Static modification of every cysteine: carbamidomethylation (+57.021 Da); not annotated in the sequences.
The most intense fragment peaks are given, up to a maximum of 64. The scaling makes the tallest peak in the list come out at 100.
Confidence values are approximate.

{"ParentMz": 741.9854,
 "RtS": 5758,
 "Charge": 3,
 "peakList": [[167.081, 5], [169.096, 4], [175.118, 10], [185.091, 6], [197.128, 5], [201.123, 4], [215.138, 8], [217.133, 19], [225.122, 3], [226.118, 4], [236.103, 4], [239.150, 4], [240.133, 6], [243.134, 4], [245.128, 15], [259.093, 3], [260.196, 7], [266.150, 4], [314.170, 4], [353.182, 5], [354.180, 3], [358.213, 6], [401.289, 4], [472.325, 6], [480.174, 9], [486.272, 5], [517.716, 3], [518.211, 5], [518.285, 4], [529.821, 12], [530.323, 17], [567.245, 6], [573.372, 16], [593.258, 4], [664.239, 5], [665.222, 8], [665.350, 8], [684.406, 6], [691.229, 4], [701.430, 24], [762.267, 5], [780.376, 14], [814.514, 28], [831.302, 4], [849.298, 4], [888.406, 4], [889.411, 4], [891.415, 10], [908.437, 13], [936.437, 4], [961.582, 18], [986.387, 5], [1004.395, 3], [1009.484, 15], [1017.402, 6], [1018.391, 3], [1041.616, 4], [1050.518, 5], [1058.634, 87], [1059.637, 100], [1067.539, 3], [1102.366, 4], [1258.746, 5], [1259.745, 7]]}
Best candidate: ELALS(ph)S(ph)PEDLTQDFEELK, probability 0.99
Modified residues: phosphorylation on S5 and phosphorylation on S6; Molecular formula: C90H144N20O41P2; Intensity explained: 16%; Cleavages seen: 9 of 17; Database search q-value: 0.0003; Protein: Microtubule-associated protein 1A (Map1a, Q9QYR6); Location: 522-539; Protein's organism: Mus musculus; Precursor neutral mass: 2222.934 Da
Explained peaks: 215.138 is a2 | 225.122 is b2-H2O | 243.134 is b2 | 260.196 is y2 | 314.170 is b3 | 518.285 is y4 | 665.350 is y5 | 780.376 is y6 | 891.415 is y7-NH3 | 908.437 is y7 | 1004.395 is b9-H3PO4 | 1009.484 is y8 | 1102.366 is b9

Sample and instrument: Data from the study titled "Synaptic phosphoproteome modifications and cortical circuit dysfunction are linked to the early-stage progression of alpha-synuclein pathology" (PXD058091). The biological source of the sample is Mus musculus. Sample details: strain: C57; material: sensorimotor cortex homogenate; treatment: alpha-synuclein preformed fibrils; time: 3 months post-injection; extract: phosphopeptide enrichment (PolyMAC). Protease for the digest: trypsin. Mass spectrometer: Orbitrap Fusion Lumos. Fragmentation method: HCD.